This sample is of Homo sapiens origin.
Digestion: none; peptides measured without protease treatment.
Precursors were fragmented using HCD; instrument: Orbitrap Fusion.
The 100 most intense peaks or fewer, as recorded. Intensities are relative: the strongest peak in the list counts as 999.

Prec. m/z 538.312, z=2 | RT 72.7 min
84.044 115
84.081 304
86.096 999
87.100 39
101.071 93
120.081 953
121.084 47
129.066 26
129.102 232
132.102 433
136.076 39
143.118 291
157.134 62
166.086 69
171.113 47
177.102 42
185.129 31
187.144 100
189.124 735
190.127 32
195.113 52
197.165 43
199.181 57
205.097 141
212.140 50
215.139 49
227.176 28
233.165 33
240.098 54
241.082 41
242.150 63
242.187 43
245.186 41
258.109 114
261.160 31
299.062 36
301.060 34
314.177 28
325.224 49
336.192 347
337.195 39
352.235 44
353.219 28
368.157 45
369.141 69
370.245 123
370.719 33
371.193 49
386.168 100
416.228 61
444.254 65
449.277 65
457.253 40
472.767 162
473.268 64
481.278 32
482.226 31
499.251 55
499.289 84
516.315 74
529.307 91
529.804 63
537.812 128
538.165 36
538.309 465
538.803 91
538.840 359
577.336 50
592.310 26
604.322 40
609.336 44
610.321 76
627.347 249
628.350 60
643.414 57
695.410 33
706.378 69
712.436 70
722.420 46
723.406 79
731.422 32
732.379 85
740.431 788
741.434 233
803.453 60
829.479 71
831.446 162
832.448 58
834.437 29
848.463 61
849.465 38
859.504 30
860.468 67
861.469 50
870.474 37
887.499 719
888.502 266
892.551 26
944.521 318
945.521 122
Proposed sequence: KIQEQIFGL
P(correct): 0.99
Chemical formula: C50H82N12O14
Theoretical neutral mass: 1074.6073 Da
Share of listed intensity explained: 76%
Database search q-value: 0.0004
Precursor neutral mass: 1074.609 Da
Stretches of unproven order: K1-I2
Explained peaks:
84.044  imm. E-18
84.081  imm. K-17
86.096  imm. L/I
87.100  imm. L/I iso1
101.071  imm. Q
120.081  imm. F
121.084  imm. F iso1
132.102  y1
171.113  y2-18
177.102  FG-28 internal
189.124  y2
190.127  y2 iso1
205.097  FG internal
233.165  IF-28 internal
240.098  QE-18 internal
242.150  IQ internal
242.187  b2
258.109  QE internal
261.160  IF internal
314.177  b5^2
336.192  y3
337.195  y3 iso1
352.235  b3-18
353.219  b3-17
368.157  QEQ-18 internal
370.245  b3
370.719  b6^2
371.193  IQE internal
386.168  QEQ internal
444.254  b7^2
449.277  y4
472.767  b8^2
473.268  b8^2 iso1
481.278  b4-18
499.251  IQEQ internal
499.289  b4
529.307  precursor-18^2
529.804  precursor-18^2 iso1
538.309  precursor^2
577.336  y5
609.336  b5-18
610.321  b5-17
627.347  b5
628.350  b5 iso1
706.378  y6
712.436  a6
722.420  b6-18
723.406  b6-17
740.431  b6
741.434  b6 iso1
834.437  y7
859.504  a7
870.474  b7-17
887.499  b7
888.502  b7 iso1
944.521  b8
945.521  b8 iso1